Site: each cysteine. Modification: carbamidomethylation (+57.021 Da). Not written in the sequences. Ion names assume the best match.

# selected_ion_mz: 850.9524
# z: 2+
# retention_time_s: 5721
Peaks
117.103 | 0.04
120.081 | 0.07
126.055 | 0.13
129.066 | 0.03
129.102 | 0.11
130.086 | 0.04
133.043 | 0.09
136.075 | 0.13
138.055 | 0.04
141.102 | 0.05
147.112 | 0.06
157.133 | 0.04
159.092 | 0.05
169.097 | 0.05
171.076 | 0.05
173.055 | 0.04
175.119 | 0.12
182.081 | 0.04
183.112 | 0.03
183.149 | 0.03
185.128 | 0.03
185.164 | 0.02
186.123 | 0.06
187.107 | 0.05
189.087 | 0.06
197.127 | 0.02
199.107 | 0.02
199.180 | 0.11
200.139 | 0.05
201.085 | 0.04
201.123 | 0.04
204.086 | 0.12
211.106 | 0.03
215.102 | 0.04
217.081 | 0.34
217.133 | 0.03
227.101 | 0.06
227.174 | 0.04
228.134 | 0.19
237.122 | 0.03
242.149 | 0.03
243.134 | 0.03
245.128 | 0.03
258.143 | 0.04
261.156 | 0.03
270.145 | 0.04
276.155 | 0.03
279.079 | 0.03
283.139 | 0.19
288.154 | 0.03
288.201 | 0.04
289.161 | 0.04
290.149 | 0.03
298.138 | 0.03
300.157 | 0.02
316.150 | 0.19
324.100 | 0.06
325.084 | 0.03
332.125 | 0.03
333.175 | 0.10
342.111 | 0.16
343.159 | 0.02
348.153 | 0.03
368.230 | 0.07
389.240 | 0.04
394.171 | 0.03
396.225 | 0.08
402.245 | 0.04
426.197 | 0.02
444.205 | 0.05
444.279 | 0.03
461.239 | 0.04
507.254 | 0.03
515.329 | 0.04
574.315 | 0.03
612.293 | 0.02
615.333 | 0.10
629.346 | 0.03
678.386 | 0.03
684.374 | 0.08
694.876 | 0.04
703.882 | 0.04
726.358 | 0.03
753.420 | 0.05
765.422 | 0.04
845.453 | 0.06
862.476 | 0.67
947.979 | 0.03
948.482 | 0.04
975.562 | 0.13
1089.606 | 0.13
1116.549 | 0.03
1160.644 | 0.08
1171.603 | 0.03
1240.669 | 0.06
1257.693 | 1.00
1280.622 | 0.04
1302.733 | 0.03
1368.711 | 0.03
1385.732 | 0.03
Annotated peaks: 136.075 imm. Y, 141.102 int(PA-CO), 169.097 int(PA), 175.119 y(1), 187.107 int(DV-CO), 189.087 a(2), 199.180 int(LL-CO), 200.139 int(VQ-CO), 215.102 int(DV), 217.081 b(2), 227.174 int(LL), 228.134 int(VQ), 283.139 int(PAN), 288.154 a(3), 289.161 y(2), 298.138 b(3)-H2O, 316.150 b(3), 343.159 int(DVQ), 348.153 int(PSY), 396.225 int(VQPA), 402.245 y(3), 426.197 b(4)-H2O, 444.205 b(4), 461.239 int(LPSY), 515.329 y(4), 612.293 b(6), 629.346 y(11) 2+, 678.386 y(5), 684.374 y(12)-H2O 2+, 765.422 y(6), 845.453 y(7)-NH3, 862.476 y(7), 975.562 y(8), 1089.606 y(9), 1160.644 y(10), 1240.669 y(11)-NH3, 1257.693 y(11), 1368.711 y(12)-NH3, 1385.732 y(12)
Likeliest peptide: TDVQPANLPSYLLNR (very high)
Mods: none; Cleavages seen: 13 of 14; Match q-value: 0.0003; Precursor neutral mass: 1699.890 Da; Order taken from the database: T1-D2

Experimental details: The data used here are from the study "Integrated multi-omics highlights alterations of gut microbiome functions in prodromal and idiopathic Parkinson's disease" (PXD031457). Sample details: organism: human gut metagenome; material: feces. Proteolysis was carried out with trypsin. The data come from Q Exactive HF.